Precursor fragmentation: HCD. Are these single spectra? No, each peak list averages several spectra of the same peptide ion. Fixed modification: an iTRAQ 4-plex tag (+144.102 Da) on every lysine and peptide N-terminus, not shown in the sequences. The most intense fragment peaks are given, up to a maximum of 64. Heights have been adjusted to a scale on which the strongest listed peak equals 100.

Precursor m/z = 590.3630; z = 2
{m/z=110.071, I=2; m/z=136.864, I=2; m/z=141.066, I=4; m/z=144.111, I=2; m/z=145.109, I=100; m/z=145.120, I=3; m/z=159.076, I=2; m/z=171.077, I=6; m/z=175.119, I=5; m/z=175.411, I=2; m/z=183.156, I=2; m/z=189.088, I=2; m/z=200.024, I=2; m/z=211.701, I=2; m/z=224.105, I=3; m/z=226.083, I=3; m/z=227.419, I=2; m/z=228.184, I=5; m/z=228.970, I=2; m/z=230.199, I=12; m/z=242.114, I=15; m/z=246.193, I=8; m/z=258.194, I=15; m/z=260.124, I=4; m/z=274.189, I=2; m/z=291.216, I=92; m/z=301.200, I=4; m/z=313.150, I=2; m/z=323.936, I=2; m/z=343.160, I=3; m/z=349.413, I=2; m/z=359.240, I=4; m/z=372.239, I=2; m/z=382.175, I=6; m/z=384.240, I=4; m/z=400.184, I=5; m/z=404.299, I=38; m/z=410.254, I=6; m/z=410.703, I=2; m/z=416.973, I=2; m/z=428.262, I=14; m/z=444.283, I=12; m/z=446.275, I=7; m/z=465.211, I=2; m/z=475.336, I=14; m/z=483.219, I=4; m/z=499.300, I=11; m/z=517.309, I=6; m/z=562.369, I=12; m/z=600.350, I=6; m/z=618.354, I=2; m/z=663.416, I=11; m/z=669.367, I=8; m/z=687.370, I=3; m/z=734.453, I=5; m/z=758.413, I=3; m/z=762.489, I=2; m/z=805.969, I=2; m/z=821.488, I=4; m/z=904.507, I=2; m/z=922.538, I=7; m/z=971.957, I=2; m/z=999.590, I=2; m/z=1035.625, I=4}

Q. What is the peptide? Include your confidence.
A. ITSATSAIK (0.99)

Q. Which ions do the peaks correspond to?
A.
y1+	291.216
y2+	404.299
y3+	475.336
y4+	562.369
y5+	663.416
y6+	734.453
y7+	821.488
y8+	922.538
b1+	258.194
b2+	359.240
b3+	446.275
b4+	517.309
b5+	618.354
y1-NH3+	274.189
b3-H2O+	428.262
b4-H2O+	499.300
b5-H2O+	600.350
b6-H2O+	687.370
b7-H2O+	758.413
a1+	230.199
internal-SA-H2O	141.066
internal-SA	159.076
internal-TS-H2O	171.077
internal-TS	189.088
internal-TSA-H2O	242.114
internal-TSA	260.124
whole tag	145.109

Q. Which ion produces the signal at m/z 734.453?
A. You are looking at y6+ at m/z 734.453, which corresponds to the last 6 residues (ATSAIK), charge 1+.